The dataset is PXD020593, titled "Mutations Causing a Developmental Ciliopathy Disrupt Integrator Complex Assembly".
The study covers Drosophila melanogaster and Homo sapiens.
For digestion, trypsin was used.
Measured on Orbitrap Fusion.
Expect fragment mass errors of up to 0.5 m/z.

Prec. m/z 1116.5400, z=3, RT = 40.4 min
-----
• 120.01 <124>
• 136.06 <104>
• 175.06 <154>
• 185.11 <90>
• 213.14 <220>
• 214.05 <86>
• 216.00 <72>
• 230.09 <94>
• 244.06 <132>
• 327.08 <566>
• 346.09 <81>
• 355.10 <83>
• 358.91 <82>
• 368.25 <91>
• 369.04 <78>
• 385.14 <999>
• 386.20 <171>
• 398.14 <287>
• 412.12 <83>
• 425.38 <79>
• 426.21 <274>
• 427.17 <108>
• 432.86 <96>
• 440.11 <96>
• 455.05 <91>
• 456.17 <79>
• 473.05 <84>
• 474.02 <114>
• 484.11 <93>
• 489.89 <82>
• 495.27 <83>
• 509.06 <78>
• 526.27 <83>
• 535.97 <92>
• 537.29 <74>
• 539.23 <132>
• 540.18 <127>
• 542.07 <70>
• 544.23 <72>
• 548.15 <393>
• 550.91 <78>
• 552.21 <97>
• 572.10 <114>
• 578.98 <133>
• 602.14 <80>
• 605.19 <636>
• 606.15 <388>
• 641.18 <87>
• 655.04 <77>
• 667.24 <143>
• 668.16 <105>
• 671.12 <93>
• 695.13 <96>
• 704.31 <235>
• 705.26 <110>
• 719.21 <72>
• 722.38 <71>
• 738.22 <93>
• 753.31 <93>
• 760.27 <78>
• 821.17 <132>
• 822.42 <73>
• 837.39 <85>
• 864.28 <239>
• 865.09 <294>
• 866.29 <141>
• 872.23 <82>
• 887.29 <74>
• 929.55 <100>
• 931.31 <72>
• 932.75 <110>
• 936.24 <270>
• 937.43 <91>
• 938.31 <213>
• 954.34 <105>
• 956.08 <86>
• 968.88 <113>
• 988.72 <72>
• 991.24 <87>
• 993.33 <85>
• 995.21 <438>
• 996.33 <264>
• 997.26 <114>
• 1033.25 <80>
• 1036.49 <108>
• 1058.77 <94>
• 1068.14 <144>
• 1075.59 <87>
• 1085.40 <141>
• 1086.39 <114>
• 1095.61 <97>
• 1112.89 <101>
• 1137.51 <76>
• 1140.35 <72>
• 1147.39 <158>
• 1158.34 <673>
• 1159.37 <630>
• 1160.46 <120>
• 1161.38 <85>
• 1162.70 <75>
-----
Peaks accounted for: 175.06 y1+; 385.14 y3+; 548.15 y4+; 605.19 y5+; 704.31 y6+; 864.28 y7+; 995.21 y8+; 1158.34 y9+; 327.08 b3+; 426.21 b4+; 539.23 b5+; 667.24 b6+; 954.34 b9+; 1085.40 b10+; 760.27 b14++; 931.31 b17++; 988.72 b18++; 1095.61 b20++; 1140.35 y9-H2O+; 837.39 b8-H2O+; 185.11 a2+; 398.14 a4+; 120.01 F immonium; 136.06 Y immonium; 386.20 y3+ 13C; 427.17 b4+ 13C; 705.26 y6+ 13C; 996.33 y8+ 13C; 1086.39 b10+ 13C
Best hit: VLNVLQSTVMAFDTVNEDNVYMC[Carbamidomethyl]VGYPLR
Posterior probability: 99%
Modifications: carbamidomethylation on C23
Theoretical neutral mass: 3346.6036 Da
Mass error: -1.6 ppm
Intensity explained: 46%
Cleavages seen: 17 of 28
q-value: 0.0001
Protein's organism: Drosophila melanogaster
Precursor neutral mass: 3346.598 Da
Residues the ladder does not order: V1-N3, S7-V9, A11-T14, V15-E17, N19-V20, P27-L28